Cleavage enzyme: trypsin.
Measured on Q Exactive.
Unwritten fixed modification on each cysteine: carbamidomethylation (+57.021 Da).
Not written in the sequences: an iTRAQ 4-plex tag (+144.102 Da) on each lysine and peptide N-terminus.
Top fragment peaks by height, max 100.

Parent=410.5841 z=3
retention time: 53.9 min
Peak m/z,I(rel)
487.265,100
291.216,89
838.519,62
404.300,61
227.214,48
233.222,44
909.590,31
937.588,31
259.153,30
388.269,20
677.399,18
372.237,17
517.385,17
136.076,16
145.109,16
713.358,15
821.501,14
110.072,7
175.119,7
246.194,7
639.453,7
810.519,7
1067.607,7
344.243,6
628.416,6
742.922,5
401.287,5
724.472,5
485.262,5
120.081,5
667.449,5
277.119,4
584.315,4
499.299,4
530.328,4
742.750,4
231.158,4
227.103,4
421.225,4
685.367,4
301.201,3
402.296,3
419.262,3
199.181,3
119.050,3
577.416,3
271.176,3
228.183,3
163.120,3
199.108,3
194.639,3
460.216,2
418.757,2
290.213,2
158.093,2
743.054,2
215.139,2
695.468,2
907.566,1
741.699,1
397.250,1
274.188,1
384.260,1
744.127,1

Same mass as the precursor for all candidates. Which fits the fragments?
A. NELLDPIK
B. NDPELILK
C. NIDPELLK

C, which is NIDPELLK.

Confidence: very strong
Explained peaks:
mz,ion
145.109,whole tag
199.108,internal PE-CO
227.103,internal PE
231.158,a(1)
259.153,b(1)
274.188,y(1)-NH3
291.216,y(1)
344.243,a(2)
372.237,b(2)
404.300,y(2)
487.265,b(3)
517.385,y(3)
584.315,b(4)
628.416,y(4)-H2O
685.367,a(5)
713.358,b(5)